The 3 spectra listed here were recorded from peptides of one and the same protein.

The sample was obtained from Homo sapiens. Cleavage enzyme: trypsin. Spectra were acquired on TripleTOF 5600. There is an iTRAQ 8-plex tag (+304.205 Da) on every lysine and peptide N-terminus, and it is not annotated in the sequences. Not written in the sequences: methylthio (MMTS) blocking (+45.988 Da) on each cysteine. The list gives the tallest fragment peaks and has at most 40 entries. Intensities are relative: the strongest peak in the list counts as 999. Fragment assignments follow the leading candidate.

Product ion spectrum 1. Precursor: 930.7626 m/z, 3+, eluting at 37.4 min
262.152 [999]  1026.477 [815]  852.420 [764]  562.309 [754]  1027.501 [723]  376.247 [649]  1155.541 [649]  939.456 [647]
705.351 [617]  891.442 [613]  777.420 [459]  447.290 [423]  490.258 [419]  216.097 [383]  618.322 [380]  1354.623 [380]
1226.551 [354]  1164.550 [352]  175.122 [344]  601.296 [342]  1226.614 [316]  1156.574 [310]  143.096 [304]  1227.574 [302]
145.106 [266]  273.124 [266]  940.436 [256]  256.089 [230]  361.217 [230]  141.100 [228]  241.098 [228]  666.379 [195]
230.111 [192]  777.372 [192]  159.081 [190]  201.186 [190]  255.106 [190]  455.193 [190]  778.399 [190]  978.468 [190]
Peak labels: 262.152 = y2, 361.217 = y3, 490.258 = y4, 618.322 = y5, 705.351 = y6, 852.420 = y7, 939.456 = y8, 1026.477 = y9, 1155.541 = y10, 1226.551 = y11, 1354.623 = y13, 376.247 = b1, 447.290 = b2, 562.309 = b3, 777.420 = b5, 891.442 = b6, 978.468 = b7, 1164.550 = b9, 601.296 = y5-NH3, 216.097 = internal SQ, 230.111 = internal TGA
Peptide: AADSQNSGEGNTGAAESSFSQEVSR - near certain, 99%

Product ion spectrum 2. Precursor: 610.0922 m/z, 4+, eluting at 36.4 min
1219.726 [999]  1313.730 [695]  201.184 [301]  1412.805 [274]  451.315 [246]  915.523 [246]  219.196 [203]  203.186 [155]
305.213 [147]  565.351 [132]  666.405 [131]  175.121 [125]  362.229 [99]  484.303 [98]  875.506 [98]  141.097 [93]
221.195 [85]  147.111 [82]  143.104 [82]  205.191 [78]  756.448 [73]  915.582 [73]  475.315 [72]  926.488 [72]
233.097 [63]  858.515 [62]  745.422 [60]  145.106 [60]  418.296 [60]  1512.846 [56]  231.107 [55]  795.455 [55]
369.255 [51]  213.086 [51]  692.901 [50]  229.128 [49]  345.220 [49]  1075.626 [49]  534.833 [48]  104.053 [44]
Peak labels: 451.315 = y1, 565.351 = y2, 666.405 = y3, 795.455 = y4, 926.488 = y5, 369.255 = b1 2+, 484.303 = b3 2+, 534.833 = b4 2+, 1313.730 = b6, 1412.805 = b7, 756.448 = b8 2+, 104.053 = immonium M, 305.213 = whole tag
Peptide: KTETMNVVMETNK - near certain, 99%

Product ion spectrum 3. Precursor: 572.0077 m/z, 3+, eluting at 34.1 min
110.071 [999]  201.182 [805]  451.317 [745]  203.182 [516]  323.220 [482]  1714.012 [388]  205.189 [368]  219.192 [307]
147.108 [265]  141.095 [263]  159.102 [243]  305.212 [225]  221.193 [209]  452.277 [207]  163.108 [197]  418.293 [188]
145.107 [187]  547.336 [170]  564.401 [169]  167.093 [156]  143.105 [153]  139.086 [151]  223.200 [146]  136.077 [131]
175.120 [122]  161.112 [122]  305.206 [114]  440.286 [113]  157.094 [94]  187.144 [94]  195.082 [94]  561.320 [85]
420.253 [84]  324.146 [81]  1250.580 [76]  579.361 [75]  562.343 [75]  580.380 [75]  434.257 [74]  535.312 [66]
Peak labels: 451.317 = y1, 564.401 = y2, 418.293 = b1, 547.336 = b2, 1714.012 = precursor, 110.071 = immonium H, 305.212 = whole tag
Peptide: LEHEISHLK - very likely, 95%

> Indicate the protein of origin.
Nucleoprotein TPR (TPR, P12270).